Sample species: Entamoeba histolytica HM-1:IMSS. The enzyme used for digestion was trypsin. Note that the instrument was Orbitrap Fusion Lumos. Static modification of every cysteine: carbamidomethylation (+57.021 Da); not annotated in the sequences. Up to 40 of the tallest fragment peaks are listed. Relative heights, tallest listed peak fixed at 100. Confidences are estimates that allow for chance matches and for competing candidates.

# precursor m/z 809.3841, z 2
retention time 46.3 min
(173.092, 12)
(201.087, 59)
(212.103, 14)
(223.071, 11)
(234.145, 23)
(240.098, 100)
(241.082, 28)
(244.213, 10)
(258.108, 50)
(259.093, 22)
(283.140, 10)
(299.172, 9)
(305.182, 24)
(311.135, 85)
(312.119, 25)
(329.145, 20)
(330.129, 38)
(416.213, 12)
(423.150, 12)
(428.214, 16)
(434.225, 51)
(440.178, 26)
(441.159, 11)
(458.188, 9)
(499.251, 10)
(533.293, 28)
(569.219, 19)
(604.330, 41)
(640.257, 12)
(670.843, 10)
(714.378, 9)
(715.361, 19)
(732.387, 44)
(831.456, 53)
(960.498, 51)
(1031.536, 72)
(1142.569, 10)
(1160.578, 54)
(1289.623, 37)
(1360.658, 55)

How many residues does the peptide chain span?
A total of 15 residues.

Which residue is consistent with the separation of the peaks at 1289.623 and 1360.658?
They sit 71.035 apart, and that matches alanine (A) (residue mass 71.037).

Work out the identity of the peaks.
234.145 -> y2 +SK | 305.182 -> y3 +A | 434.225 -> y4 +E | 533.293 -> y5 +V | 604.330 -> y6 +A | 732.387 -> y7 +Q | 831.456 -> y8 +V | 960.498 -> y9 +E | 1031.536 -> y10 +A | 1160.578 -> y11 +E | 1289.623 -> y12 +E | 1360.658 -> y13 +A | 258.108 -> b2 +EQ | 329.145 -> b3 +A | 458.188 -> b4 +E | 416.213 -> y4-H2O | 714.378 -> y7-H2O | 715.361 -> y7-NH3 | 1142.569 -> y11-H2O | 240.098 -> b2-H2O | 241.082 -> b2-NH3 | 311.135 -> b3-H2O | 312.119 -> b3-NH3 | 440.178 -> b4-H2O | 441.159 -> b4-NH3 | 569.219 -> b5-H2O | 640.257 -> b6-H2O | 173.092 -> int(AE-CO) | 201.087 -> int(AE) | 259.093 -> int(EE) | 299.172 -> int(VQA) | 330.129 -> int(AEE) | 428.214 -> int(AEVQ)

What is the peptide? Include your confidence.
EQAEEAEVQAVEASK
ID confidence: near certain
Also possible: none found

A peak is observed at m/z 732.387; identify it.
What appears at m/z 732.387 is y7, namely the last 7 residues (QAVEASK), charge 1+.

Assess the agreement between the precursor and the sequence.
Error in ppm: +0.4 (calculated m/z 809.3838).

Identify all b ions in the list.
b2, b3 and b4.